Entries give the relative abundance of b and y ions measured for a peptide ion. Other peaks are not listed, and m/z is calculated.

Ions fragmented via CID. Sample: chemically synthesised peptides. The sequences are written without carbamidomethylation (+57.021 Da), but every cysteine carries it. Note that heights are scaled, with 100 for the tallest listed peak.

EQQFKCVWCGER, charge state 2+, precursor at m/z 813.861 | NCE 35
966.392 | 100.0 y7 / 707.293 | 49.2 y5 / 806.361 | 41.9 y6 / 1094.487 | 40.8 y8 / 1241.555 | 27.6 y9
749.340 | 23.2 y11(2+) / 521.214 | 22.4 y4 / 685.311 | 12.2 y10(2+) / 1369.614 | 10.3 y10 / 920.429 | 8.3 b7
361.183 | 7.5 y3 / 621.281 | 6.5 y9(2+) / 386.167 | 5.7 b3 / 533.235 | 4.9 b4 / 1452.604 | 4.4 b11
1106.509 | 3.4 b8 / 1266.539 | 3.4 b9 / 547.747 | 3.1 y8(2+) / 258.108 | 2.2 b2 / 821.361 | 1.6 b6
304.162 | 1.2 y2 / 661.330 | 1.2 b5 / 1323.561 | 0.8 b10 / 662.284 | 0.5 b10(2+)

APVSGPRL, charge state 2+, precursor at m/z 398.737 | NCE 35
363.219 | 100.0 y7(2+) / 529.309 | 83.1 y5 / 628.378 | 48.3 y6 / 442.277 | 33.7 y4 / 169.097 | 24.6 b2
268.166 | 22.8 b3 / 355.198 | 13.4 b4 / 314.692 | 13.1 y6(2+) / 385.256 | 12.0 y3 / 333.190 | 5.4 b7(2+)
412.219 | 4.1 b5 / 725.430 | 1.7 y7 / 665.373 | 0.9 b7 / 132.102 | 0.5 y1 / 288.203 | 0.3 y2
265.158 | 0.2 y5(2+) / 509.272 | 0.2 b6 / 221.642 | 0.1 y4(2+)

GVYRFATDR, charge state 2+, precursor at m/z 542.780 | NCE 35
910.442 | 100.0 b8 / 175.119 | 24.9 y1 / 609.299 | 23.8 y5 / 514.270 | 17.3 y8(2+) / 476.262 | 14.0 b4
694.367 | 10.8 b6 / 462.231 | 10.0 y4 / 928.464 | 8.5 y7 / 795.415 | 6.6 b7 / 391.194 | 5.9 y3
464.735 | 5.4 y7(2+) / 623.330 | 3.1 b5 / 320.160 | 2.4 b3 / 290.146 | 2.4 y2 / 383.204 | 1.8 y6(2+)
347.687 | 1.4 b6(2+) / 305.153 | 0.9 y5(2+) / 157.097 | 0.9 b2 / 765.400 | 0.8 y6 / 398.211 | 0.5 b7(2+)
312.169 | 0.4 b5(2+) / 231.619 | 0.3 y4(2+)

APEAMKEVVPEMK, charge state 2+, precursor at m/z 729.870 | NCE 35
955.492 | 100.0 b9 / 504.249 | 93.6 y4 / 694.352 | 36.5 y12(2+) / 1181.587 | 34.2 b11 / 959.523 | 28.3 y8
831.428 | 27.4 y7 / 278.153 | 23.5 y2 / 702.385 | 20.5 y6 / 856.423 | 20.1 b8 / 603.317 | 17.4 y5
1090.563 | 15.4 y9 / 500.217 | 13.5 b5 / 645.825 | 13.3 y11(2+) / 1161.601 | 13.0 y10 / 1312.628 | 11.4 b12
581.304 | 10.9 y10(2+) / 628.312 | 10.8 b6 / 298.140 | 7.0 b3 / 757.355 | 6.3 b7 / 656.817 | 6.0 b12(2+)
369.177 | 5.1 b4 / 1290.643 | 4.3 y11 / 407.196 | 3.6 y3 / 591.297 | 3.3 b11(2+) / 1052.544 | 2.8 b10
480.265 | 2.2 y8(2+) / 545.785 | 2.2 y9(2+) / 428.715 | 1.0 b8(2+) / 478.250 | 0.6 b9(2+) / 416.218 | 0.5 y7(2+)
379.181 | 0.3 b7(2+)

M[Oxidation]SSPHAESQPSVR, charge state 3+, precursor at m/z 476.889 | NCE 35
458.272 | 100.0 y4 / 597.797 | 24.9 y11(2+) / 641.313 | 23.9 y12(2+) / 229.640 | 21.5 y4(2+) / 554.281 | 20.8 y10(2+)
422.169 | 19.4 b8(2+) / 505.754 | 11.0 y9(2+) / 437.225 | 8.9 y8(2+) / 235.075 | 7.9 b2 / 673.363 | 7.3 y6
486.198 | 7.2 b9(2+) / 378.653 | 7.0 b7(2+) / 586.331 | 4.8 y5 / 361.219 | 4.7 y3 / 556.218 | 4.6 b5
802.405 | 3.8 y7 / 756.298 | 3.4 b7 / 971.389 | 3.4 b9 / 314.131 | 2.9 b6(2+) / 873.442 | 2.7 y8
843.330 | 2.5 b8 / 278.613 | 2.4 b5(2+) / 337.185 | 1.9 y6(2+) / 175.119 | 1.7 y1 / 322.107 | 1.4 b3
274.187 | 1.1 y2 / 627.255 | 1.0 b6 / 627.775 | 0.9 b12(2+) / 293.669 | 0.8 y5(2+) / 578.240 | 0.8 b11(2+)
181.113 | 0.5 y3(2+) / 401.706 | 0.2 y7(2+)

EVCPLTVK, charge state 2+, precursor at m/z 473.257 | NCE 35
557.366 | 100.0 y5 / 359.202 | 26.3 y6(2+) / 717.396 | 13.4 y6 / 347.229 | 10.9 y3 / 246.181 | 10.0 y2
229.118 | 3.1 b2 / 147.113 | 2.8 y1 / 389.149 | 1.6 b3 / 460.313 | 1.5 y4 / 408.736 | 0.6 y7(2+)
700.333 | 0.3 b6 / 799.402 | 0.3 b7 / 599.286 | 0.2 b5 / 279.186 | 0.2 y5(2+) / 486.202 | 0.1 b4

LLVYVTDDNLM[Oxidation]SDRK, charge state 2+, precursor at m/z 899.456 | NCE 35
1210.537 | 100.0 y10 / 786.372 | 88.5 y13(2+) / 994.462 | 73.7 y8 / 879.435 | 67.5 y7 / 1309.605 | 42.8 y11
1146.604 | 41.3 b10 / 736.838 | 40.1 y12(2+) / 1109.489 | 38.6 y9 / 588.376 | 34.6 b5 / 804.450 | 32.1 b7
489.307 | 25.5 b4 / 655.306 | 23.6 y11(2+) / 652.308 | 22.8 y5 / 919.477 | 22.5 b8 / 555.248 | 21.6 y9(2+)
765.392 | 21.6 y6 / 842.914 | 20.5 y14(2+) / 303.214 | 20.2 y2 / 826.403 | 19.6 b14(2+) / 1472.669 | 19.2 y12
326.244 | 15.7 b3 / 1495.698 | 15.1 b13 / 689.423 | 12.6 b6 / 505.273 | 12.1 y4 / 605.772 | 9.5 y10(2+)
1571.737 | 7.8 y13 / 1293.640 | 7.8 b11 / 1033.520 | 6.9 b9 / 440.221 | 5.8 y7(2+) / 1651.800 | 5.1 b14
418.241 | 3.3 y3 / 1380.672 | 2.4 b12

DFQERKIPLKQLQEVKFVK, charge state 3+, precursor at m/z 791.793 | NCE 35
749.456 | 100.0 y6 / 927.588 | 83.3 y15(2+) / 917.484 | 79.2 b7 / 628.362 | 72.5 b10(2+) / 990.598 | 66.6 y8
991.065 | 66.6 b16(2+) / 728.948 | 65.7 y12(2+) / 877.483 | 56.8 b14(2+) / 877.514 | 56.8 y7 / 1064.599 | 51.6 b17(2+)
748.933 | 37.4 b12(2+) / 1056.139 | 34.8 y17(2+) / 1118.657 | 33.1 y9 / 692.391 | 29.9 b11(2+) / 620.413 | 27.8 y5
812.962 | 25.6 b13(2+) / 393.250 | 22.8 y3 / 804.400 | 22.2 b6 / 521.345 | 15.4 y4 / 1127.621 | 15.2 b9
564.314 | 14.9 b9(2+) / 676.305 | 12.0 b5 / 1255.716 | 10.4 b10 / 623.880 | 8.3 y10(2+) / 459.246 | 7.5 b7(2+)
1129.673 | 6.7 y18(2+) / 375.231 | 6.7 y6(2+) / 849.537 | 6.2 y14(2+) / 507.772 | 5.7 b8(2+) / 1246.752 | 5.3 y10
559.832 | 5.1 y9(2+) / 246.181 | 4.4 y2 / 1456.889 | 4.4 y12 / 391.161 | 3.8 b3 / 520.204 | 3.8 b4
680.422 | 3.7 y11(2+) / 1014.537 | 2.8 b8 / 263.103 | 2.0 b2 / 439.261 | 1.4 y7(2+) / 1359.836 | 1.3 y11
1383.774 | 0.9 b11 / 261.176 | 0.7 y4(2+) / 1853.028 | 0.4 b15 / 1854.169 | 0.3 y15 / 1496.858 | 0.2 b12
1753.960 | 0.2 b14

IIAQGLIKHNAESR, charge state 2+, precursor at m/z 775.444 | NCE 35
713.333 | 100.0 y6 / 662.360 | 86.4 y12(2+) / 841.427 | 64.0 y7 / 954.512 | 38.3 y8 / 1288.737 | 30.1 b12
576.274 | 29.8 y5 / 1124.617 | 25.8 y10 / 262.151 | 15.6 y2 / 596.377 | 14.9 b6 / 709.461 | 14.4 b7
718.902 | 13.6 y13(2+) / 1067.596 | 12.4 y9 / 1323.713 | 10.7 y12 / 483.293 | 10.3 b5 / 562.812 | 8.8 y10(2+)
626.841 | 6.9 y11(2+) / 837.556 | 5.1 b8 / 1088.657 | 4.9 b10 / 462.231 | 4.3 y4 / 1375.769 | 4.2 b13
1252.676 | 3.7 y11 / 426.271 | 3.5 b4 / 534.301 | 3.3 y9(2+) / 580.351 | 3.3 b11(2+) / 1159.695 | 3.0 b11
227.175 | 3.0 b2 / 688.388 | 2.5 b13(2+) / 391.194 | 2.4 y3 / 298.213 | 2.3 b3 / 974.615 | 2.2 b9
477.759 | 1.8 y8(2+) / 421.217 | 0.8 y7(2+) / 419.281 | 0.8 b8(2+) / 1436.797 | 0.4 y13

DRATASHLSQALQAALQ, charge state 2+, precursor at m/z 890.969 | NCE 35
817.934 | 100.0 b16(2+) / 761.392 | 74.4 b15(2+) / 725.873 | 55.3 b14(2+) / 690.355 | 23.5 b13(2+) / 852.432 | 14.4 b8
1251.644 | 11.7 b12 / 833.455 | 9.8 y16(2+) / 1138.560 | 7.6 b11 / 1067.523 | 7.3 b10 / 739.348 | 7.1 b7
626.326 | 6.4 b12(2+) / 569.784 | 6.2 b11(2+) / 1379.703 | 6.0 b13 / 842.473 | 4.2 y8 / 939.464 | 4.1 b9
515.257 | 2.7 b5 / 602.289 | 2.6 b6 / 1521.777 | 2.5 b15 / 530.293 | 2.0 y5 / 1450.740 | 1.6 b14
1266.680 | 1.6 y12 / 643.377 | 1.6 y6 / 1179.648 | 1.5 y11 / 714.414 | 1.4 y7 / 534.265 | 1.4 b10(2+)
1634.861 | 1.3 b16 / 929.505 | 1.3 y9 / 755.405 | 1.2 y15(2+) / 669.362 | 1.0 y13(2+) / 444.220 | 0.9 b4
1042.589 | 0.8 y10 / 633.844 | 0.7 y12(2+) / 590.328 | 0.5 y11(2+) / 1337.717 | 0.5 y13 / 1438.765 | 0.5 y14
260.160 | 0.4 y2 / 343.172 | 0.4 b3 / 470.236 | 0.4 b9(2+) / 331.198 | 0.2 y3 / 1509.802 | 0.2 y15
272.135 | 0.2 b2 / 1665.903 | 0.1 y16 / 402.235 | 0.1 y4

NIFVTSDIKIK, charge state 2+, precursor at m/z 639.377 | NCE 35
1050.619 | 100.0 y9 / 804.483 | 81.7 y7 / 525.813 | 77.4 y9(2+) / 903.551 | 58.7 y8 / 375.203 | 48.2 b3
703.435 | 23.2 y6 / 501.376 | 21.5 y4 / 228.134 | 18.5 b2 / 1131.641 | 12.5 b10 / 474.271 | 12.3 b4
616.403 | 9.8 y5 / 582.355 | 8.8 y10(2+) / 777.378 | 7.6 b7 / 575.319 | 7.1 b5 / 388.292 | 5.9 y3
890.462 | 5.2 b8 / 260.197 | 4.0 y2 / 1018.557 | 2.2 b9 / 402.745 | 1.6 y7(2+) / 662.351 | 1.2 b6
452.279 | 1.1 y8(2+) / 566.324 | 0.3 b10(2+) / 509.782 | 0.3 b9(2+) / 352.221 | 0.2 y6(2+) / 1163.703 | 0.1 y10

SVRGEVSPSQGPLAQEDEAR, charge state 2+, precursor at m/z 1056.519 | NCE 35
1737.840 | 100.0 b17 / 1397.666 | 60.5 y13 / 1085.522 | 40.6 y10 / 375.199 | 38.7 y3 / 1866.883 | 28.2 b18
529.273 | 27.9 b5 / 1484.698 | 27.3 y14 / 1028.501 | 26.5 y9 / 1583.766 | 21.4 y15 / 1027.517 | 20.1 b10
1622.813 | 20.0 b16 / 818.364 | 18.9 y7 / 715.373 | 18.1 b7 / 1084.538 | 17.1 b11 / 490.226 | 14.9 y4
1769.830 | 13.4 y17 / 1294.675 | 13.0 b13 / 1365.712 | 11.8 b14 / 1937.920 | 11.2 b19 / 628.341 | 11.1 b6
1493.771 | 10.4 b15 / 343.209 | 8.6 b3 / 1300.613 | 7.5 y12 / 607.294 | 7.2 y11(2+) / 619.268 | 6.4 y5
899.458 | 6.3 b9 / 963.469 | 6.0 y18(2+) / 747.327 | 6.0 y6 / 747.389 | 6.0 b15(2+) / 400.230 | 5.5 b4
1213.581 | 4.2 y11 / 699.336 | 3.9 y13(2+) / 812.426 | 3.9 b8 / 931.448 | 3.7 y8 / 933.945 | 3.0 b18(2+)
543.265 | 2.2 y10(2+) / 792.387 | 1.8 y15(2+) / 856.908 | 1.4 y16(2+) / 1181.591 | 1.1 b12 / 591.299 | 0.9 b12(2+)
869.424 | 0.8 b17(2+) / 885.419 | 0.5 y17(2+) / 969.464 | 0.4 b19(2+)